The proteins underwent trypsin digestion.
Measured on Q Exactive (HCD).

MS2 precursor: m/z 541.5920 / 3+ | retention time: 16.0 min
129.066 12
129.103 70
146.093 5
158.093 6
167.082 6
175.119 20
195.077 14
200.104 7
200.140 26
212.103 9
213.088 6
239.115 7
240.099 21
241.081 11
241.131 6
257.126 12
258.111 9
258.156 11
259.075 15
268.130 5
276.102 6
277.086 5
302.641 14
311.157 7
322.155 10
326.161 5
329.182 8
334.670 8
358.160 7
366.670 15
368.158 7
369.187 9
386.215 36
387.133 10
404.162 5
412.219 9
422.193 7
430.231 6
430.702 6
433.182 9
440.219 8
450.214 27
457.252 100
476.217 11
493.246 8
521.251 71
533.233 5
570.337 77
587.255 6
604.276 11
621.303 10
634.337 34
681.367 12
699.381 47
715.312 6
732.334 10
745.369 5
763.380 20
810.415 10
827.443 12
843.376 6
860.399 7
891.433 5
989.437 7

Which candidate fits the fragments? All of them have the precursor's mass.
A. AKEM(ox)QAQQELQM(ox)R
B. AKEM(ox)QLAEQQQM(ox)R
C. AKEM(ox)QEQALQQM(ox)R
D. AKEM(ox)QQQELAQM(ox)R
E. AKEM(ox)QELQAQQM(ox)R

D, that is, AKEM(ox)QQQELAQM(ox)R. Matched b and y ions by option: 8 for A, 8 for B, 8 for C, 17 for D and 8 for E.

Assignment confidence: 0.99
Ion assignments: 175.119 = y1+, 322.155 = y2+, 450.214 = y3+, 521.251 = y4+, 634.337 = y5+, 763.380 = y6+, 891.433 = y7+, 200.140 = b2+, 329.182 = b3+, 476.217 = b4+, 604.276 = b5+, 302.641 = b5++, 732.334 = b6+, 366.670 = b6++, 860.399 = b7+, 430.702 = b7++, 989.437 = b8+, 158.093 = y1-NH3+, 258.156 = y2-CH4SO+, 386.215 = y3-CH4SO+, 457.252 = y4-CH4SO+, 570.337 = y5-CH4SO+, 699.381 = y6-CH4SO+, 745.369 = y6-H2O+, 827.443 = y7-CH4SO+, 412.219 = b4-CH4SO+, 587.255 = b5-NH3+, 715.312 = b6-NH3+, 358.160 = b6-NH3++, 404.162 = M(ox)QQ internal